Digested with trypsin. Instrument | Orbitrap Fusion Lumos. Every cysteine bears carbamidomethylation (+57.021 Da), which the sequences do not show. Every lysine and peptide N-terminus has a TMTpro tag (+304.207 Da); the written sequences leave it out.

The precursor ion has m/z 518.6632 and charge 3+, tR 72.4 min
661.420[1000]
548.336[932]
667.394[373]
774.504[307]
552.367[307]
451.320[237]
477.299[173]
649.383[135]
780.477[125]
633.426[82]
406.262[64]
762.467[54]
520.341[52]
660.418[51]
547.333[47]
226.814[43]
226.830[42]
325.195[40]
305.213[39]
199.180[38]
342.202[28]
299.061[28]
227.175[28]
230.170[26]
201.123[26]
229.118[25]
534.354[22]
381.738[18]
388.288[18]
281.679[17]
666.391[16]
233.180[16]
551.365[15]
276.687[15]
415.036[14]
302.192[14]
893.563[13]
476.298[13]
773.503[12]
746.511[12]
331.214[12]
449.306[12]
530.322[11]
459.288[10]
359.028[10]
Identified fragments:
- y1 +K, 451.320
- y2 +T, 552.367
- y2++, 276.687
- y3 +D, 667.394
- y4 +L, 780.477
- y5 +L, 893.563
- b1 +T, 406.262
- b2 +A, 477.299
- b3 +A, 548.336
- b4 +I, 661.420
- b5 +L, 774.504
- y2-H2O, 534.354
- y3-H2O, 649.383
- y3-H2O++, 325.195
- y4-H2O, 762.467
- y4-H2O++, 381.738
- b2-H2O, 459.288
- b3-H2O, 530.322
- a2, 449.306
- a3, 520.341
- a4, 633.426
- a5, 746.511
- int. IL-CO, 199.180
- int. LD-CO, 201.123
- int. IL, 227.175
- int. LD, 229.118
- int. LLD, 342.202
- intact tag, 305.213
Putative peptide: TAAILLDTK - 0.99
Formula: C58[13C]14H126N12[15N]4O20 | Theoretical neutral mass: 1552.9685 Da | Intensity explained: 91% | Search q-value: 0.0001 | Precursor neutral mass: 1552.968 Da